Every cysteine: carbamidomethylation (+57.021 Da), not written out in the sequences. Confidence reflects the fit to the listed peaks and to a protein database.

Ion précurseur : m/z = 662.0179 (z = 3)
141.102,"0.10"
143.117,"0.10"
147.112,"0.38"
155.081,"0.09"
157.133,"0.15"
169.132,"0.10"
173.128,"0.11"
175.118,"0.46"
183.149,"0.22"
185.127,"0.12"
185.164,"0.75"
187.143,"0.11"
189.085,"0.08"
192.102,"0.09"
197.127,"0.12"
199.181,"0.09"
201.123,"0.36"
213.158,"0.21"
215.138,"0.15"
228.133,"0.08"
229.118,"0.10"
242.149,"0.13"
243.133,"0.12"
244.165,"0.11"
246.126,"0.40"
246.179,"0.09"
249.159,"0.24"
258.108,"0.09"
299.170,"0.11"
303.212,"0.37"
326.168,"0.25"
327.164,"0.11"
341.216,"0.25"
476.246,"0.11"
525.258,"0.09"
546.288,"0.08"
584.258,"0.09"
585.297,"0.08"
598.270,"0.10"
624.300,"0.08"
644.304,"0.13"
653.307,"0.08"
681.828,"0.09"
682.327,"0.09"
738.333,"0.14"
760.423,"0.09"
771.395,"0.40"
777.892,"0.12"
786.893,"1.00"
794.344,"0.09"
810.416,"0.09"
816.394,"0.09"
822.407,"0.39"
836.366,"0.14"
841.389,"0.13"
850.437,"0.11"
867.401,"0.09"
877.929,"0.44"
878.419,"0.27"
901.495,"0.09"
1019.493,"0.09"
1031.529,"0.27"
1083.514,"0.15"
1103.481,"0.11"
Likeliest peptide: LVQAPLDSEGESVIQDKR 0.90
Formula: C84H142N24O31; Calculated mass: 1983.0273 Da; Mass error: +2.3 ppm; Explained intensity: 43%; Organism: Nasonia vitripennis; Neutral mass: 1983.032 Da; Stretches of unproven order: L1-V2, P5-L6, S8-E9, G10-I14, Q15-D16
Labelled peaks: 786.893 y14 2+ | 185.164 a2 | 175.118 y1 | 877.929 y16-NH3 2+ | 822.407 y15 2+ | 303.212 y2 | 1031.529 y9 | 341.216 b3 | 326.168 internal PLD | 213.158 b2 | 777.892 y14-H2O 2+ | 299.170 internal VQA | 682.327 y12 2+ iso1 | 681.828 y12 2+ | 624.300 y11 2+ | 546.288 y4

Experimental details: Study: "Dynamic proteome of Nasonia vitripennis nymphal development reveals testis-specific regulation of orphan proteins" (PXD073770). The sample under study is from Nasonia vitripennis. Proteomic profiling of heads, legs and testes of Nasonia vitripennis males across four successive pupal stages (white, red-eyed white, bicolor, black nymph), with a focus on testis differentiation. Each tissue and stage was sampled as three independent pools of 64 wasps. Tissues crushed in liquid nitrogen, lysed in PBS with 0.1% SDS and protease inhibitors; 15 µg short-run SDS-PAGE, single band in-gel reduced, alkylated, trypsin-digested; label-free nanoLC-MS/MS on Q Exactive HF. The sample was digested using trypsin. The data come from Q Exactive HF.